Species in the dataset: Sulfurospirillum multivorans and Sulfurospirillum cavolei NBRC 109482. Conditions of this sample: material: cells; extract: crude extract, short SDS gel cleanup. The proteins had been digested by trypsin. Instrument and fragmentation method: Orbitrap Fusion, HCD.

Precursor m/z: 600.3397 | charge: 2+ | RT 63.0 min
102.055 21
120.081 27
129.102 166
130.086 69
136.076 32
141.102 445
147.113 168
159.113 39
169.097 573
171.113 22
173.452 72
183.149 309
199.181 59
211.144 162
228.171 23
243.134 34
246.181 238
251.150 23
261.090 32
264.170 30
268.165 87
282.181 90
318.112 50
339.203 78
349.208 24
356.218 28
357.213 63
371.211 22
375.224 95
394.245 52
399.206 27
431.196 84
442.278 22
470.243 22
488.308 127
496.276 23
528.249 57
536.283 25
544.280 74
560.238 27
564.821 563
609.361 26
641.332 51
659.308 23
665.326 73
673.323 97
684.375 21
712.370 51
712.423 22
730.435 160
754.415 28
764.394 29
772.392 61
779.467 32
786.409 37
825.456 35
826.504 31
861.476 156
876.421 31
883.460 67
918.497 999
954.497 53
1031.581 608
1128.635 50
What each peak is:
102.055,E immonium
129.102,y1-H2O+
130.086,y1-NH3+
141.102,a2+
147.113,y1+
169.097,b2+
171.113,int(LG)
183.149,int(PL-CO)
211.144,int(PL)
228.171,y2-H2O+
243.134,int(EI)
246.181,y2+
261.090,int(ME)
264.170,b3-H2O+
268.165,int(PLG)
282.181,b3+
318.112,int(GME)
339.203,b4+
356.218,int(EIL)
357.213,y3-H2O+
375.224,y3+
399.206,int(PLGM)
431.196,int(LGME)
470.243,b5+
488.308,y4+
528.249,int(PLGME)
564.821,y10++
641.332,int(PLGMEI)
684.375,a7+
712.370,b7+
712.423,y6-H2O+
730.435,y6+
825.456,b8+
861.476,y7+
918.497,y8+
954.497,b9+
1031.581,y9+
1128.635,y10+
Top hit: APLGMEILEVK (prob. 99%)
PTMs: none; Theoretical neutral mass: 1198.6631 Da; Precursor mass error: +1.4 ppm; Share of listed intensity explained: 85%; Backbone bonds with an ion: 9 of 10; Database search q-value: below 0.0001; Organism: Sulfurospirillum multivorans; Measured neutral mass: 1198.665 Da; Stretches of unproven order: E6-I7
Probably mixed in: HIVADEVEQGLLFTTK (3+), giving b2+ 251.150, y3+ 349.208, y4+ 496.276, b5+ 536.283, y5+ 609.361, b6+ 665.326, b7+ 764.394, y7+ 779.467